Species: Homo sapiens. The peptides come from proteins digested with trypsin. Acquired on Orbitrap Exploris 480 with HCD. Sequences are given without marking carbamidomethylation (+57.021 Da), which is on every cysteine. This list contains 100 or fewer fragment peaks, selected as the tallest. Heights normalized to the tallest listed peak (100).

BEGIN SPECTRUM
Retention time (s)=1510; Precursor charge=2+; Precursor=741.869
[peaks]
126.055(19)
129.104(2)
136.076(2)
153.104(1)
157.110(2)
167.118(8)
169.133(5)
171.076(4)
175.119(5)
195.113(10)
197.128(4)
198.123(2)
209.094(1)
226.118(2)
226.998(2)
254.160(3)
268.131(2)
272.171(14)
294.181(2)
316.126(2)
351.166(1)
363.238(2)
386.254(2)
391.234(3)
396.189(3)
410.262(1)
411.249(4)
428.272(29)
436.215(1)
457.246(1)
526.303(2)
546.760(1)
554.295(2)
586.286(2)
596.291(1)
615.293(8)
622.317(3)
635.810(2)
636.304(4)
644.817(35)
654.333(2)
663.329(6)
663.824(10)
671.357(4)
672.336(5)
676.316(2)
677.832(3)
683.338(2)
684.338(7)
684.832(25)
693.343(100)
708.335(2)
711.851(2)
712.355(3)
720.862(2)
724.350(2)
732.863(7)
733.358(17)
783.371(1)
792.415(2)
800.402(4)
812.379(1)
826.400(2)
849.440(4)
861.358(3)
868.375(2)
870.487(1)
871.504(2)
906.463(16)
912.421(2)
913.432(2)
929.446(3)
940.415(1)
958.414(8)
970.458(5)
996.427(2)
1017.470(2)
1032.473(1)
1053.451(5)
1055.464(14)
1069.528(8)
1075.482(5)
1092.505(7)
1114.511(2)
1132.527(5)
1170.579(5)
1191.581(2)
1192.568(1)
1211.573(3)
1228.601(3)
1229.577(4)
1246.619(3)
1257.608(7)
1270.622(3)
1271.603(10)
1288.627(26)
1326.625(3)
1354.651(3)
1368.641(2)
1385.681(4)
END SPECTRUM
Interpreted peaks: Imm-Y at 136.076, y1-H2O at 157.110, a2 at 167.118, internal PV-CO at 169.133, y1 at 175.119, b2 at 195.113, internal PV at 197.128, y2-H2O at 254.160, y2 at 272.171, internal PPV at 294.181, a4 at 363.238, b4 at 391.234, y3-H2O at 410.262, y3-NH3 at 411.249, y3 at 428.272, internal PPVY at 457.246, a5 at 526.303, y8 2+ at 546.760, b5 at 554.295, internal PPVYE at 586.286, y9 2+ at 596.291, y10-H2O 2+ at 635.810, y10-NH3 2+ at 636.304, y10 2+ at 644.817, y5-NH3 at 654.333, y5 at 671.357, b6 at 683.338, y11-H2O 2+ at 684.338, y11-NH3 2+ at 684.832, y11 2+ at 693.343, p-H2O 2+ at 732.863, p-NH3 2+ at 733.358, y6-NH3 at 783.371, y6 at 800.402, b7 at 812.379, y7-NH3 at 912.421, y7-NH3 isotope at 913.432, y7 at 929.446, b9 at 1055.464, y8-NH3 at 1075.482, y8 at 1092.505, y9 at 1191.581, b10 at 1211.573, y10-H2O at 1270.622, y10-NH3 at 1271.603, y10 at 1288.627, y11-NH3 at 1368.641, y11 at 1385.681
Likeliest peptide: PPPVYEEQDRPR (confidence 0.99)
Elemental formula: C65H99N19O21; Calculated monoisotopic mass: 1481.7263 Da; Explained intensity: 68%; Source protein: Splicing factor 45 (RBM17, Q96I25); Protein positions: 210-221; Species: Homo sapiens